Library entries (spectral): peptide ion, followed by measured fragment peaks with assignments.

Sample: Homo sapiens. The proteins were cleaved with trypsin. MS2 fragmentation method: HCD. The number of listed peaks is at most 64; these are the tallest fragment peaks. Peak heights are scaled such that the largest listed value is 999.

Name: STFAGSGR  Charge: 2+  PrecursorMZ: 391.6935
143.082	178
145.061	15 [int(GS)]
158.092	110 [y1-NH3]
161.092	369 [a2]
171.077	133 [b2-H2O]
172.108	21
175.119	118 [y1]
177.102	13
184.072	11
189.087	186 [b2]
191.118	139 [int(FA-CO)]
198.088	12
203.118	18
215.114	104 [y2-NH3]
219.113	72 [int(FA)]
221.129	152 [int(TF-CO)]
231.113	40 [int(TF-H2O)]
232.140	26 [y2]
249.124	25 [int(TF)]
255.109	15
259.108	10
259.140	11
274.119	13
276.135	22 [int(FAG)]
284.136	14
290.150	30
297.654	12 [y6^2]
302.146	84 [y3-NH3]
318.145	109 [b3-H2O]
319.173	52 [y3]
335.173	10
341.157	38
342.142	14
358.184	22 [y4-H2O]
359.168	93 [y4-NH3]
376.194	623 [y4]
412.195	19
413.178	12
429.220	24 [y5-H2O]
430.205	67 [y5-NH3]
447.231	999 [y5]
559.263	25
576.290	20 [y6-H2O]
577.273	38 [y6-NH3]
594.300	701 [y6]
695.347	21 [y7]
705.331	11
Certainty: very strong